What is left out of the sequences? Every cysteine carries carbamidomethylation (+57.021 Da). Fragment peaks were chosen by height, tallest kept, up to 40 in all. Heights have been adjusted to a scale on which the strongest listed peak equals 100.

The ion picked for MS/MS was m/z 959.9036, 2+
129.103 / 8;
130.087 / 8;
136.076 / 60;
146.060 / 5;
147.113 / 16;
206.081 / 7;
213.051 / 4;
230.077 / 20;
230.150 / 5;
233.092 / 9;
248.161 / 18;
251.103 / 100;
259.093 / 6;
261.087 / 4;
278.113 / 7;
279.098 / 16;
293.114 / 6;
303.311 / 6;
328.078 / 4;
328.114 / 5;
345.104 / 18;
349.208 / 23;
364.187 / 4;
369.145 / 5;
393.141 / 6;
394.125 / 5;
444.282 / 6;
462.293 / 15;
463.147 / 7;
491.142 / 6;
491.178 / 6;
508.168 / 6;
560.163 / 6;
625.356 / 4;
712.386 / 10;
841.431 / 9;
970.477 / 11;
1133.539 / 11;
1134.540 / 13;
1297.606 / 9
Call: DYNDDYYEESYLTTK
How sure: secure, 99%
Next best: nothing close
Mods: none
Formula: C85H115N17O34
Precursor mass error: +7.0 ppm
Explained intensity: 85%
Neutral mass: 1917.793 Da
Residues the ladder does not order: D1-Y2, D5-Y6
Annotated peaks: 129.103 = y1-H2O, 130.087 = y1-NH3, 136.076 = imm(Y), 147.113 = y1, 230.077 = internal ND, 230.150 = y2-H2O, 248.161 = y2, 251.103 = a2, 259.093 = internal EE, 261.087 = b2-H2O, 278.113 = internal YN, 279.098 = b2, 293.114 = internal YE, 345.104 = internal NDD, 349.208 = y3, 364.187 = internal SYL, 393.141 = b3, 394.125 = internal DDY, 444.282 = y4-H2O, 462.293 = y4, 491.142 = b4-NH3, 508.168 = b4, 625.356 = y5, 712.386 = y6, 841.431 = y7, 970.477 = y8, 1133.539 = y9, 1134.540 = y9 13C

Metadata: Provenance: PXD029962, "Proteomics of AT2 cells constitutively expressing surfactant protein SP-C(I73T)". The specimen is from Mus musculus. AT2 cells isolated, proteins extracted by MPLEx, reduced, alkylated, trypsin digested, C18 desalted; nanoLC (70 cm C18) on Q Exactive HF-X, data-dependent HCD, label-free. Sample details: strain: C57BL/6J; material: isolated lung alveolar type 2 cells; genotype: wild type (WT/CreERT). For digestion, trypsin was used. Fragmentation type: HCD.